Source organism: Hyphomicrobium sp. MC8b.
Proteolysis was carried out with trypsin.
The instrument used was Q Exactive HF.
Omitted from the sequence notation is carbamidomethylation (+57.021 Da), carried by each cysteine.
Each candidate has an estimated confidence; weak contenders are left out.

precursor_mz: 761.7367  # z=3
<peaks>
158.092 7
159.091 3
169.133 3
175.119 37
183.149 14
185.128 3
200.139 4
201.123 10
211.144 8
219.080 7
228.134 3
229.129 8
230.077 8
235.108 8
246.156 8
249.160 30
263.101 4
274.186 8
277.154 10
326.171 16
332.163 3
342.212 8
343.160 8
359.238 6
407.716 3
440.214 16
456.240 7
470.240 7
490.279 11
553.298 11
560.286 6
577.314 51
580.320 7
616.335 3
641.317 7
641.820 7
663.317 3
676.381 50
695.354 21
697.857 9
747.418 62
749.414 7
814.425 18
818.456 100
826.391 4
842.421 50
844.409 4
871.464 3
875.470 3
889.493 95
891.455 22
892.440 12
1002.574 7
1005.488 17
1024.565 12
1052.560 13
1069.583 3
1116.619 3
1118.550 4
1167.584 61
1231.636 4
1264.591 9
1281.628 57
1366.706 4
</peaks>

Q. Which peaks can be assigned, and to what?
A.
mz,ion
158.092,y_1-NH3
175.119,y_1
183.149,internal PL-CO
185.128,internal LA
200.139,internal NL-CO
211.144,internal PL
219.080,internal SM
228.134,internal NL
229.129,y_2-NH3
230.077,internal DN
246.156,y_2
326.171,internal PLD
332.163,internal SML
342.212,y_3-NH3
343.160,internal LDN
359.238,y_3
440.214,internal PLDN
470.240,b_7(2+)
490.279,y_4
553.298,internal PLDNL
560.286,y_5-NH3
577.314,y_5
641.317,b_10(2+)
641.820,b_10(2+) 13C
676.381,y_6
695.354,b_5
697.857,b_11(2+)
747.418,y_7
814.425,a_6
818.456,y_8
842.421,b_6
889.493,y_9
1002.574,y_10
1024.565,a_8
1052.560,b_8
1116.619,y_11
1167.584,b_9
1231.636,y_12
1264.591,b_10-NH3
1281.628,b_10

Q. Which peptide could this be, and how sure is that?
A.
1) FVYREFPLDNLAAAVSMLAR (99%)

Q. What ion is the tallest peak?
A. For m/z 818.456, the assignment is y_8: the last 8 residues (AAVSMLAR), charge 1+.